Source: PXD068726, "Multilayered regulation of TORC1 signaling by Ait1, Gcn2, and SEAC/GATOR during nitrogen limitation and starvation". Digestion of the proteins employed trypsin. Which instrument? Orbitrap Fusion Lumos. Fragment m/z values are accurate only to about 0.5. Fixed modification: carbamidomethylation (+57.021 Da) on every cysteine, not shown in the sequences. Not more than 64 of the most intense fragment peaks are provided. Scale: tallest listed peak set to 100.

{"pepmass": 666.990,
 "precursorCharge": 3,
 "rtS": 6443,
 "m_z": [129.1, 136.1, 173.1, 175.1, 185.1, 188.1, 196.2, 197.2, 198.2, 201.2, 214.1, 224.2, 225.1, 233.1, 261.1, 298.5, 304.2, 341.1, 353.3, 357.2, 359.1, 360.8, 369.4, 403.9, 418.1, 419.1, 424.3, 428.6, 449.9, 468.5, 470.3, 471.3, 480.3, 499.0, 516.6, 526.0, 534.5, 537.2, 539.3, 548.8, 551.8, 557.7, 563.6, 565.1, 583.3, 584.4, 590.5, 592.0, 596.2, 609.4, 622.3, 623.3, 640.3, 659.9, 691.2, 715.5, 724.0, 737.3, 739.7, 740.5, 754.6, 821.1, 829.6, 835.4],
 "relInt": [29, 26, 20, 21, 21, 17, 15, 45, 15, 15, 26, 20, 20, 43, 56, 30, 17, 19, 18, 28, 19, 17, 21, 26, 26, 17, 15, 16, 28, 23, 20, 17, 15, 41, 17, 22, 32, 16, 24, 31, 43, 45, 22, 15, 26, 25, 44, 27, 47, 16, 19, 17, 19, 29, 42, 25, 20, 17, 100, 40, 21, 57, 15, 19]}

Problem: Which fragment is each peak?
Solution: y1 +R (175.1), y2 +E (304.2), b2 +ME (261.1), b3 +Y (424.3), y8-H3PO4++ (499.0), y9-H3PO4++ (534.5), y14-H3PO4++ (821.1), a2 (233.1), y12-H3PO4++ or b12-H2O++ (691.2), y12++ or y13-H3PO4++ (739.7), Imm-Y (136.1)

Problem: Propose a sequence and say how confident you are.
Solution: MEYPSIIAPQRLS(ph)EER
Est. probability: 99%

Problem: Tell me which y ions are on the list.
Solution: y1 and y2.

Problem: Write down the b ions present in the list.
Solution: b2 and b3.